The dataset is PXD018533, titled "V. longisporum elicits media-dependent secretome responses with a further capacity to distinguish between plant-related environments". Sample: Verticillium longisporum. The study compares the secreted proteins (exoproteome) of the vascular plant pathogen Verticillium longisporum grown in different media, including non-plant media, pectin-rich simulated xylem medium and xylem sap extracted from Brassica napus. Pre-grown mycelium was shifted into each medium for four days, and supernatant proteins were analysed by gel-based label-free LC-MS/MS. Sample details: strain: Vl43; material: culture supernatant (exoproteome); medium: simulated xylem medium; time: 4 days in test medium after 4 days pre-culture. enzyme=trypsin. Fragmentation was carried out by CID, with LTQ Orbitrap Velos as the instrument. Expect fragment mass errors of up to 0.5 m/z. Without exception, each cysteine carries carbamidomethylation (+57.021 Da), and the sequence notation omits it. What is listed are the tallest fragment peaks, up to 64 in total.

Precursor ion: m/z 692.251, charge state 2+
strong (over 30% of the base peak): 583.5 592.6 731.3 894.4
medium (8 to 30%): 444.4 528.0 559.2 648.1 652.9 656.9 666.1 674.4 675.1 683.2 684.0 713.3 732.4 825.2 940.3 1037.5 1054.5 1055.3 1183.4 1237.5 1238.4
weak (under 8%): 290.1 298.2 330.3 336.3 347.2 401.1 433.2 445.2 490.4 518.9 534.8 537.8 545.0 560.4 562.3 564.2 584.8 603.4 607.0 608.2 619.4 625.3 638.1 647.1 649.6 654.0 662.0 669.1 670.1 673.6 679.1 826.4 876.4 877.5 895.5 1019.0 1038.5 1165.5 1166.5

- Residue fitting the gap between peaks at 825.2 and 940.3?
  Taking the difference yields 115.1, in agreement with aspartate (D), residue mass 115.0.

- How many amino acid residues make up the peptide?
  Length: 11 residues.

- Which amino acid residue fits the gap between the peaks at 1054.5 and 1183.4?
  The peaks are 128.9 apart, matching glutamate (E) with residue mass 129.0.

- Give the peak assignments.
  444.4 y(3), 559.2 y(4), 674.4 y(5), 731.3 y(6), 894.4 y(7), 1054.5 y(8), 528.0 y(8) 2+, 1183.4 y(9), 592.6 y(9) 2+, 656.9 y(10) 2+, 330.3 b(3), 490.4 b(4), 825.2 b(7), 940.3 b(8), 1237.5 b(10), 713.3 y(6)-H2O, 876.4 y(7)-H2O, 1037.5 y(8)-NH3, 1165.5 y(9)-H2O, 583.5 y(9)-H2O 2+, 625.3 a(5), 683.2 precursor-H2O 2+, 445.2 y(3) isotope, 560.4 y(4) isotope, 732.4 y(6) isotope, 895.5 y(7) isotope, 1038.5 y(8)-NH3 isotope, 1238.4 b(10) isotope

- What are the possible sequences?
  1. AEECYGDDCHK	high, 99%

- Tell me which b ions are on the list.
  b3, b4, b7, b8 and b10.

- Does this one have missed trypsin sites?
  None.